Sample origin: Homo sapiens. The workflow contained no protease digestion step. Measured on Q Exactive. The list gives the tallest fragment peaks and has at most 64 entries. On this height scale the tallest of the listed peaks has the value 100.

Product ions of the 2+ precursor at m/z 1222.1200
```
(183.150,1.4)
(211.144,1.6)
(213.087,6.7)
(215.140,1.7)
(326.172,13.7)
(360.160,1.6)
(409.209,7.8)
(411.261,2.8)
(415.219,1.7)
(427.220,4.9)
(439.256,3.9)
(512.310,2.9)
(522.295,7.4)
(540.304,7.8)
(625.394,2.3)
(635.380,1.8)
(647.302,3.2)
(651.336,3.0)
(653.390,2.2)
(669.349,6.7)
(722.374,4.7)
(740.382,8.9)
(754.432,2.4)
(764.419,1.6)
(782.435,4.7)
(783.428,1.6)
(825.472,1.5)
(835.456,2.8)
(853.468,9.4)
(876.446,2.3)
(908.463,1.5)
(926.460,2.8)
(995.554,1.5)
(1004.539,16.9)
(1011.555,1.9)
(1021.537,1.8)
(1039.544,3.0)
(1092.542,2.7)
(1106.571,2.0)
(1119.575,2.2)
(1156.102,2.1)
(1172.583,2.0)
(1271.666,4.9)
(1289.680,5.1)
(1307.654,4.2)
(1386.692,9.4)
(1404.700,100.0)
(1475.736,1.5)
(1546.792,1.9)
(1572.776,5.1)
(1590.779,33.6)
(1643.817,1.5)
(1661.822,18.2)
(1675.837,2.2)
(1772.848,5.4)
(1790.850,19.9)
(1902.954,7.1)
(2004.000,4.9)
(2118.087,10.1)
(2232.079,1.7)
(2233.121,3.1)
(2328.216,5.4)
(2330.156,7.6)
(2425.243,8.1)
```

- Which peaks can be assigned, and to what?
  y5+ at 647.30, y7+ at 876.45, y8+ at 1004.54, y9+ at 1119.58, y11+ at 1307.65, y12+ at 1404.70, y13+ at 1590.78, y14+ at 1661.82, y15+ at 1790.85, y18+ at 2118.09, y19+ at 2233.12, y20+ at 2330.16, b2+ at 211.14, b3+ at 326.17, b4+ at 439.26, b5+ at 540.30, b6+ at 653.39, b7+ at 782.44, b8+ at 853.47, b9+ at 1039.54, y12-H2O+ at 1386.69, y13-H2O+ at 1572.78, y14-H2O+ at 1643.82, y15-H2O+ at 1772.85, b5-H2O+ at 522.30, b6-H2O+ at 635.38, b7-H2O+ at 764.42, b8-H2O+ at 835.46, b9-H2O+ at 1021.54, a2+ at 183.15, a4+ at 411.26, a5+ at 512.31, a6+ at 625.39, a7+ at 754.43, a8+ at 825.47, a9+ at 1011.56, PD internal at 213.09, LT internal at 215.14, TLEA internal at 415.22, PDLT internal at 427.22, PDLTLE internal at 669.35

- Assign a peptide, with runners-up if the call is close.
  {"LPDLTLEAWPSTDKTKREEVD": "99%"}

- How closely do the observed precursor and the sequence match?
  The theoretical value, m/z 1222.1212, yields a relative error of -1.0 ppm.